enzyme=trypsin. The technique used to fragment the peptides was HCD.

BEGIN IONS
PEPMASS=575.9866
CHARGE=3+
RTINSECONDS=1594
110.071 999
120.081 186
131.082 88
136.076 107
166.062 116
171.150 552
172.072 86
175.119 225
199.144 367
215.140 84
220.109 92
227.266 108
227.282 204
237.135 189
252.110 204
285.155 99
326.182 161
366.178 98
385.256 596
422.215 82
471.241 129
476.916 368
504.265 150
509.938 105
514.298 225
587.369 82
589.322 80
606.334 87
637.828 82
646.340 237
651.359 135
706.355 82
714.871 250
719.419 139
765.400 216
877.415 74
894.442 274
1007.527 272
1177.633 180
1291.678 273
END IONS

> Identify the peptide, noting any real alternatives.
VVVHNGIIENHEPLR (confidence 99%)

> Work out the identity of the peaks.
{"Imm-H": 110.071, "a_2": 171.150, "internal-NG": 172.072, "y_1": 175.119, "b_2": 199.144, "internal-VH": 237.135, "internal-HN": 252.110, "internal-NGI": 285.155, "y_5++": 326.182, "y_3": 385.256, "internal-HNGI": 422.215, "y_12+++": 476.916, "y_8++": 504.265, "y_13+++": 509.938, "y_4": 514.298, "y_10++": 589.322, "b_6": 606.334, "y_11-NH3++": 637.828, "y_11++": 646.340, "y_5": 651.359, "y_12-NH3++": 706.355, "y_12++": 714.871, "b_7": 719.419, "y_6": 765.400, "y_7-NH3": 877.415, "y_7": 894.442, "y_8": 1007.527, "y_10": 1177.633, "y_11": 1291.678}